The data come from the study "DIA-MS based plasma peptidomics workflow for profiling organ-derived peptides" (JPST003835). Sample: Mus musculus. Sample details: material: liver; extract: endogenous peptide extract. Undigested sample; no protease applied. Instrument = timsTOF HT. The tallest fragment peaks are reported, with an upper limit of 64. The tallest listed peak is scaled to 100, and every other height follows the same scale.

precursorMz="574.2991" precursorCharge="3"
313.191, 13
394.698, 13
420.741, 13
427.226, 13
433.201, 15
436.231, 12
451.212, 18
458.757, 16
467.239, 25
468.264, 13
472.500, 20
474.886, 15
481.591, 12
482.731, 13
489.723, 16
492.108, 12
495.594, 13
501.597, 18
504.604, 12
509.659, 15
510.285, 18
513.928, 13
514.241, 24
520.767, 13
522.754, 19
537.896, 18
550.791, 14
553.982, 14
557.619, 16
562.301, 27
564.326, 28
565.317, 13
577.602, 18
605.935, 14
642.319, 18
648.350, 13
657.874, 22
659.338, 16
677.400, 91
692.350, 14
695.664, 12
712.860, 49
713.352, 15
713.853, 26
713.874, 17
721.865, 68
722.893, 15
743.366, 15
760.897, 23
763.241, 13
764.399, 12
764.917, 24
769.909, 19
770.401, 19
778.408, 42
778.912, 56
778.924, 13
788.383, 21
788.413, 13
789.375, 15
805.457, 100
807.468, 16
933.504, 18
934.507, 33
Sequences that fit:
  QKEATTEQQLRELF (very likely, 90%)
PTMs: none; Elemental formula: C74H121N21O26; Theoretical neutral mass: 1719.8792 Da; Mass error: -2.1 ppm; Bonds covered: 6 of 13; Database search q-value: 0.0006; Protein match: Betaine--homocysteine S-methyltransferase 1 (Bhmt, O35490); Location: 385-398; Order not fixed by the main ion series: Q1-T6, L10-E12
Identified fragments: {"394.70": "b7++", "514.24": "b9-NH3++", "522.75": "b9++", "642.32": "b6-NH3", "659.34": "b6", "677.40": "y5", "712.86": "b12-H2O++", "713.35": "b12-NH3++", "713.85": "b12-NH3++ isotope", "721.87": "b12++", "778.41": "b13++", "778.91": "b13++ isotope", "788.38": "b7", "788.41": "y13-NH3++", "805.46": "y6"}